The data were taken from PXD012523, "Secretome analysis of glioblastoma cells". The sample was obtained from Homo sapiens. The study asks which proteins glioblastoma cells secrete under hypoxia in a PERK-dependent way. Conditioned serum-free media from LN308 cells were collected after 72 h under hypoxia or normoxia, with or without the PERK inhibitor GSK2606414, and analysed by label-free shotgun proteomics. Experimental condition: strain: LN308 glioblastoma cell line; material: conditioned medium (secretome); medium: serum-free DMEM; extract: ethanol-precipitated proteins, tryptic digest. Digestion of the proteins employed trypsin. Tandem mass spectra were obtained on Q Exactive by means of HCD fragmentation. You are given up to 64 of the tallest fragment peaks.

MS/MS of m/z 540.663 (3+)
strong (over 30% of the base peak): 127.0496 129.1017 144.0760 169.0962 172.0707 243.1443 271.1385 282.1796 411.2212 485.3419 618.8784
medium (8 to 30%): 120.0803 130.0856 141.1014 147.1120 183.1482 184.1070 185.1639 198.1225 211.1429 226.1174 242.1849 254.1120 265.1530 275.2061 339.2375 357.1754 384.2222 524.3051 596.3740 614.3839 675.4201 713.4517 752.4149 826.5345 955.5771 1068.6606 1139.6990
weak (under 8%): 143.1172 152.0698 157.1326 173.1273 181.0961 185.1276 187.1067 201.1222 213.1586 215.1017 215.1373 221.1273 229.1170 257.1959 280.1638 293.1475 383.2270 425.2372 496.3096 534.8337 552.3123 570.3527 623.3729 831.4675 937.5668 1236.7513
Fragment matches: 243.14 is a2, 271.14 is b2, 618.88 is y11++, 169.10 is int. PA, 485.34 is y4, 129.10 is y1-H2O, 144.08 is a1, 411.22 is int. PALE, 282.18 is int. IPA, 172.07 is b1, 826.53 is y7, 713.45 is y6, 384.22 is b3, 955.58 is y8, 275.21 is y2, 141.10 is int. PA-CO, 524.31 is int. PALEL, 211.14 is int. IP, 614.38 is y5, 1068.66 is y9, 675.42 is y12++, 183.15 is int. IP-CO, 147.11 is y1, 339.24 is int. PIK, 596.37 is y5-H2O, 1139.70 is y10, 254.11 is b2-NH3, 130.09 is y1-NH3, 242.18 is int. IK, 185.16 is int. VI-CO, 201.12 is int. VE-CO, 623.37 is int. PALELV, 1236.75 is y11, 534.83 is y9++, 213.16 is int. VI, 257.20 is y2-H2O, 185.13 is int. AL, 157.13 is int. AL-CO, 229.12 is int. VE, 937.57 is y8-H2O, 552.31 is b5, 570.35 is y10++
Suggested sequence: [Carbamidomethyl]-NVIPALELVEPIKK
Match confidence: high, 90%
Elemental formula: C75H130N18O21
Monoisotopic mass: 1618.9658 Da
Intensity explained: 82%
Bond coverage: 12 of 13
Source protein: Prosaposin (PSAP, P07602)
Protein positions: 291-304
Residues the ladder does not order: P11-I12